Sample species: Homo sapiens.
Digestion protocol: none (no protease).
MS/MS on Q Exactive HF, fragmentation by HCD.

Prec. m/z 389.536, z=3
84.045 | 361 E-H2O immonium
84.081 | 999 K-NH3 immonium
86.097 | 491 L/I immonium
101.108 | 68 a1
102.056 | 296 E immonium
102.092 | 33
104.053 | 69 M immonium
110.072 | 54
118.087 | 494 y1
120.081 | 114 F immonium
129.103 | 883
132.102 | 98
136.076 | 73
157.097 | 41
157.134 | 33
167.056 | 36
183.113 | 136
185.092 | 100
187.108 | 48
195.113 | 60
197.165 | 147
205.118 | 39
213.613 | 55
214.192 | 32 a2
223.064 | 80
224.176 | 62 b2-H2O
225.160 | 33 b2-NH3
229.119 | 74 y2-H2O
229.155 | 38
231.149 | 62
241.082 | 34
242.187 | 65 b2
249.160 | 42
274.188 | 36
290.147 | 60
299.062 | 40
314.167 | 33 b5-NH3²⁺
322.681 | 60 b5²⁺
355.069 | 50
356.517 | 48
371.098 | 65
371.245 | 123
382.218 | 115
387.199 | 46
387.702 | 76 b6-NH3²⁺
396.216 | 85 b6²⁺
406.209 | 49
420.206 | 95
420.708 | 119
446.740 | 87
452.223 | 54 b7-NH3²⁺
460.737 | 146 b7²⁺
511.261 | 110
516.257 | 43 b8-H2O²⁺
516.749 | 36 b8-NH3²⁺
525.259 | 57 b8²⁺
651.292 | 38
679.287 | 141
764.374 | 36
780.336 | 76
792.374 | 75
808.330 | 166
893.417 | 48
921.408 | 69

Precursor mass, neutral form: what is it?
1165.586 Da, calculated as (m/z − 1.00728) × 3.

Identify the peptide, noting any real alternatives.
KIMDRFEEV (near certain, 99%)